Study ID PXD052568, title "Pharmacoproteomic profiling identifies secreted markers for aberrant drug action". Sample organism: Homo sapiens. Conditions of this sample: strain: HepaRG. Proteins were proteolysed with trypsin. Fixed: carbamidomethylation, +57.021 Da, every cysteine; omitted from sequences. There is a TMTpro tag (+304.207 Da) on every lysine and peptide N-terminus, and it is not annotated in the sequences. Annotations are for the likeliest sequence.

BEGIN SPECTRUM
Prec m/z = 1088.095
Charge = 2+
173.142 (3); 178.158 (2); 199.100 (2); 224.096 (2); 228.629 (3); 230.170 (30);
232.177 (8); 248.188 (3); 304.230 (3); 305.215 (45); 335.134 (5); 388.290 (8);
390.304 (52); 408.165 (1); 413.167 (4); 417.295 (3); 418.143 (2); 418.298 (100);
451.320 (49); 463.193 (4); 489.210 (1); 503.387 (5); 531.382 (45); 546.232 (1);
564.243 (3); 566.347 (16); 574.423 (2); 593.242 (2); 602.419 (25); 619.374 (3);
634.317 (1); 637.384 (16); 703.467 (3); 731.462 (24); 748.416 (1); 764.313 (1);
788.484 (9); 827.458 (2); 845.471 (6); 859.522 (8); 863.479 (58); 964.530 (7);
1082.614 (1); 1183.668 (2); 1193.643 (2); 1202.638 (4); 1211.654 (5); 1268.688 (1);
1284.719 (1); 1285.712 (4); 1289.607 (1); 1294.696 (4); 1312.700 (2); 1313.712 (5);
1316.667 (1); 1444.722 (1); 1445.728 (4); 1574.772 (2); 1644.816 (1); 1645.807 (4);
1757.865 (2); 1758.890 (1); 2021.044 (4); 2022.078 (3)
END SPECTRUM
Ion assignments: 451.32 = y1, 566.35 = y2, 637.38 = y3, 863.48 = y5, 964.53 = y6, 1316.67 = y10, 1444.72 = y12, 1644.82 = y14, 418.30 = b1, 531.38 = b2, 602.42 = b3, 731.46 = b4, 788.48 = b5, 859.52 = b6, 1211.65 = b10, 1312.70 = b11, 619.37 = y3-H2O, 748.42 = y4-H2O, 845.47 = y5-H2O, 1193.64 = b10-H2O, 1294.70 = b11-H2O, 390.30 = a1, 503.39 = a2, 574.42 = a3, 703.47 = a4, 1183.67 = a10, 1284.72 = a11, 413.17 = internal-PEAD, 305.22 = cleaved tag
Top candidate: IIAEGAN[Ammonia-loss]GPTTPEADK [0.60]; else other [0.40]
Neutral mass: 2174.175 Da